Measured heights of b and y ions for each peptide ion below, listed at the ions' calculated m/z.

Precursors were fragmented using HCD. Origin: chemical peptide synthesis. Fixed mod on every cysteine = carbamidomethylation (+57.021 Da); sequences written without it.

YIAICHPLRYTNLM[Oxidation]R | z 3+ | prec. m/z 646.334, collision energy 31
175.119 : 7 = y1 / 277.155 : 21 = b2 / 348.192 : 13 = b3 / 562.805 : 1 = b9++ / 590.319 : 13 = y9++ /
650.329 : 1 = y5 / 658.848 : 12 = y10++ / 738.864 : 27 = y11++ / 795.406 : 17 = y12++ / 813.392 : 1 = y6 /
830.924 : 100 = y13++ / 887.466 : 9 = y14++ / 1124.603 : 1 = b9

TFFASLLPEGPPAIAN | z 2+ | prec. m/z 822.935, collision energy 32
133.061 : 10 = y1 / 204.098 : 10 = y2 / 249.123 : 31 = b2 / 317.182 : 6 = y3 / 396.192 : 32 = b3 /
467.229 : 12 = b4 / 485.272 : 6 = y5 / 554.261 : 10 = b5 / 582.325 : 42 = y6 / 639.346 : 33 = y7 /
667.345 : 24 = b6 / 780.429 : 18 = b7 / 865.441 : 100 = y9 / 978.525 : 11 = y10 / 1063.546 : 6 = b10

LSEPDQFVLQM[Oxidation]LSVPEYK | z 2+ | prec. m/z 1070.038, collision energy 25
147.113 : 2 = y1 / 201.123 : 1 = b2 / 310.176 : 10 = y2 / 330.166 : 1 = b3 / 439.219 : 1 = y3 /
536.271 : 100 = y4 / 542.246 : 1 = b5 / 635.340 : 9 = y5 / 670.304 : 2 = b6 / 722.372 : 7 = y6 /
817.373 : 4 = b7 / 835.456 : 4 = y7 / 905.458 : 33 = y15++ / 916.441 : 6 = b8 / 969.979 : 5 = y16++ /
982.491 : 6 = y8 / 1029.525 : 3 = b9 / 1110.550 : 10 = y9 / 1157.584 : 2 = b10 / 1223.634 : 18 = y10 /
1304.619 : 3 = b11 / 1322.702 : 10 = y11 / 1417.703 : 5 = b12 / 1469.771 : 6 = y12 / 1504.735 : 2 = b13 /
1597.829 : 2 = y13 / 1603.804 : 8 = b14 / 1809.909 : 3 = y15

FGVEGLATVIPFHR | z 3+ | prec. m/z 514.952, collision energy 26
175.119 : 2 = y1 / 205.097 : 11 = b2 / 230.127 : 1 = y3++ / 278.653 : 27 = y4++ / 304.166 : 5 = b3 /
312.178 : 2 = y2 / 335.195 : 7 = y5++ / 384.729 : 1 = y6++ / 433.208 : 3 = b4 / 435.253 : 2 = y7++ /
459.246 : 4 = y3 / 470.772 : 3 = y8++ / 490.230 : 1 = b5 / 555.825 : 10 = y10++ / 556.299 : 100 = y4 /
603.314 : 3 = b6 / 620.346 : 12 = y11++ / 669.383 : 17 = y5 / 669.880 : 7 = y12++ / 674.351 : 3 = b7 /
698.391 : 11 = y13++ / 768.452 : 6 = y6 / 775.398 : 7 = b8 / 869.499 : 6 = y7 / 874.467 : 5 = b9 /
940.536 : 4 = y8 / 987.551 : 1 = b10 / 1053.620 : 1 = y9 / 1110.642 : 1 = y10

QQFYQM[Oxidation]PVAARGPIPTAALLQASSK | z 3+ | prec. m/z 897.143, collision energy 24
147.113 : 1 = y1 / 234.145 : 2 = y2 / 257.124 : 19 = b2 / 321.177 : 3 = y3 / 392.214 : 2 = y4 /
404.193 : 8 = b3 / 520.273 : 3 = y5 / 543.811 : 16 = y11++ / 567.256 : 6 = b4 / 633.357 : 3 = y6 /
695.315 : 3 = b5 / 746.441 : 2 = y7 / 755.441 : 9 = y15++ / 790.960 : 13 = y16++ / 802.406 : 4 = b14++ /
817.478 : 4 = y8 / 826.478 : 25 = y17++ / 842.350 : 3 = b6 / 924.539 : 100 = y19++ / 989.563 : 4 = y10 /
998.056 : 40 = y20++ / 1062.086 : 27 = y21++ / 1086.615 : 26 = y11 / 1143.617 : 20 = y22++ / 1185.125 : 4 = b22++ /
1199.699 : 1 = y12 / 1217.152 : 28 = y23++

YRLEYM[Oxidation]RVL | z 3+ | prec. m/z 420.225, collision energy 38
132.102 : 58 = y1 / 231.170 : 14 = y2 / 320.172 : 100 = b2 / 387.271 : 35 = y3 / 433.256 : 25 = b3 /
534.307 : 73 = y4 / 562.298 : 46 = b4 / 697.370 : 14 = y5 / 725.362 : 12 = b5

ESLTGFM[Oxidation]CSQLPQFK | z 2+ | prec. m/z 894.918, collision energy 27
147.113 : 5 = y1 / 217.082 : 4 = b2 / 294.181 : 11 = y2 / 330.166 : 4 = b3 / 422.240 : 3 = y3 /
431.214 : 6 = b4 / 488.235 : 2 = b5 / 519.293 : 100 = y4 / 577.770 : 4 = y9++ / 632.377 : 14 = y5 /
635.304 : 2 = b6 / 651.305 : 3 = y10++ / 679.815 : 2 = y11++ / 730.339 : 17 = y12++ / 760.435 : 5 = y6 /
782.339 : 2 = b7 / 786.881 : 7 = y13++ / 830.397 : 1 = y14++ / 847.467 : 11 = y7 / 942.370 : 2 = b8 /
1007.498 : 20 = y8 / 1154.533 : 19 = y9 / 1157.460 : 3 = b10 / 1270.544 : 8 = b11 / 1301.602 : 8 = y10 /
1358.623 : 27 = y11 / 1459.671 : 9 = y12 / 1495.656 : 1 = b13 / 1572.755 : 1 = y13 / 1642.724 : 1 = b14